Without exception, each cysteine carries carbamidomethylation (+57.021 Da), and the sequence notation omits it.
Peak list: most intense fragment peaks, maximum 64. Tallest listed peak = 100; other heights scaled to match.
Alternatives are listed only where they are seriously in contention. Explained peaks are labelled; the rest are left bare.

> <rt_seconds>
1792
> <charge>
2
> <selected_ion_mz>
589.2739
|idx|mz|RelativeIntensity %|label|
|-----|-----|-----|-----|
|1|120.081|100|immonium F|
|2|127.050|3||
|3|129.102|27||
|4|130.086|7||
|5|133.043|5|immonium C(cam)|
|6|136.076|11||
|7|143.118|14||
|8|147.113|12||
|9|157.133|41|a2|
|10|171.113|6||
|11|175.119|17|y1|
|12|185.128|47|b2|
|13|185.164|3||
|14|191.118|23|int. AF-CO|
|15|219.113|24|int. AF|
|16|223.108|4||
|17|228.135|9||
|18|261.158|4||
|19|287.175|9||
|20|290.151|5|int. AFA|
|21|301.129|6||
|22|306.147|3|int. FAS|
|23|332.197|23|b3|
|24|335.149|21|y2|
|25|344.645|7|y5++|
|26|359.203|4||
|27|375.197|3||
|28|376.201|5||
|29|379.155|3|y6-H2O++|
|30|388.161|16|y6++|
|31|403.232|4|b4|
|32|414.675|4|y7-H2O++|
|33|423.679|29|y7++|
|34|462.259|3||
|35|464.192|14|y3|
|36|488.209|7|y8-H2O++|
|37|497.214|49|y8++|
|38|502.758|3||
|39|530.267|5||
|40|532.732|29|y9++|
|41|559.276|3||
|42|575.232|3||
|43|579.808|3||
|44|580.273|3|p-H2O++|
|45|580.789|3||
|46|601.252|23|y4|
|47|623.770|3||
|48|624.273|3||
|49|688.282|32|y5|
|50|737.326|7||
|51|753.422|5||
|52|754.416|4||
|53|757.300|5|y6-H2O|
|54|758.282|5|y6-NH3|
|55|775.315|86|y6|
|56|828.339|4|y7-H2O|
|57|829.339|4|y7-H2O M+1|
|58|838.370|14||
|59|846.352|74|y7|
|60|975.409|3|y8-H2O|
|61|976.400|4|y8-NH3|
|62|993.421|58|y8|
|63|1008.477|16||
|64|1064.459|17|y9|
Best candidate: LAFASSHECR
How sure: 99%
Modifications: only the fixed ones | Elemental formula: C49H76N16O16S | Calculated mass: 1176.5346 Da | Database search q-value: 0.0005 | Species: Dicentrarchus labrax | Measured neutral mass: 1176.533 Da | Peptide ends: one end was not made by the enzyme

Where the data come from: The sample is from Dicentrarchus labrax. The sample: material: blood serum. Digest: trypsin. Instrument used: Orbitrap Exploris 480.